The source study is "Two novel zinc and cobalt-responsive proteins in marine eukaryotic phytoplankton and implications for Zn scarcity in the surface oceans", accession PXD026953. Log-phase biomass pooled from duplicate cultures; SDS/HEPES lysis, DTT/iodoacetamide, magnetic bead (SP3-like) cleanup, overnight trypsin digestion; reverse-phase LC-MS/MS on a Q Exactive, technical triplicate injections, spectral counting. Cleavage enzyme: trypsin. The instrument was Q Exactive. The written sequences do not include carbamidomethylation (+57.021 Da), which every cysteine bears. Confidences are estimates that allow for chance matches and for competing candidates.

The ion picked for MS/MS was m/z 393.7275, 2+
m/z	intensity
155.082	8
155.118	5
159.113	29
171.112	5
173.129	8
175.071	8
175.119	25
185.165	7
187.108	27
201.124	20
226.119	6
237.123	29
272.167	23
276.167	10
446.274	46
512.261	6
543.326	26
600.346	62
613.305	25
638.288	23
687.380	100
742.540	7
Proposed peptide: VSGPGLTR - 99%
Precursor error: +1.1 ppm | Explained intensity: 73% | Bonds covered: 6 of 7 | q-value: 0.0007 | Protein match: Mitochondrial import inner membrane translocase subunit TIM22 (THAPSDRAFT_20945, B8BRM2)
Ions assigned:
155.08	int(GP)
159.11	a2
171.11	int(GL)
175.12	y1
187.11	b2
226.12	b3-H2O
272.17	y5++
276.17	y2
446.27	y4
543.33	y5
600.35	y6
687.38	y7